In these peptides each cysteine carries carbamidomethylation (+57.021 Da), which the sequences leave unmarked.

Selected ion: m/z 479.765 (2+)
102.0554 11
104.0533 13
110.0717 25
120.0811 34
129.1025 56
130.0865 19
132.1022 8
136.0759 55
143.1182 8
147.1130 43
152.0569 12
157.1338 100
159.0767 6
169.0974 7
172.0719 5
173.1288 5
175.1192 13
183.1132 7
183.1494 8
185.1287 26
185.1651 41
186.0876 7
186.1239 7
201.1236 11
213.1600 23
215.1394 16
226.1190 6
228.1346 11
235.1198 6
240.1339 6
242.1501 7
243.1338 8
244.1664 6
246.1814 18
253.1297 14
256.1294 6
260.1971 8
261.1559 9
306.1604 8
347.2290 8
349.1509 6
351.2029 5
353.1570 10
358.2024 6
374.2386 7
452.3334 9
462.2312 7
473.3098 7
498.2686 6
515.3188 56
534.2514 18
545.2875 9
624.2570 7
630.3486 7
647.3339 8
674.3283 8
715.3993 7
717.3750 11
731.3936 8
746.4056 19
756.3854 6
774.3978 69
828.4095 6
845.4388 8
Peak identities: 147.1130 y1; 260.1971 y2; 347.2290 y3; 515.3188 y5; 630.3486 y6; 717.3750 y7; 774.3978 y8; 185.1287 b2; 242.1501 b3; 129.1025 y1-H2O; 130.0865 y1-NH3; 756.3854 y8-H2O; 157.1338 a2; 256.1294 int(PAS)
Ranked matches:
1) ALGSDPASLK (secure)
Mods: none
Molecular formula: C41H71N11O15
Explained intensity: 42%
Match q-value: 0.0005
Residues the ladder does not order: A1-L2, P6-A7

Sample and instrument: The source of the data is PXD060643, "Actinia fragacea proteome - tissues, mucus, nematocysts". Derived from Actinia fragacea. Conditions of this sample: extract: SDT buffer protein extract, trypsin digest. Digestion was done with trypsin. MS2 spectra: HCD, acquired on Q Exactive HF.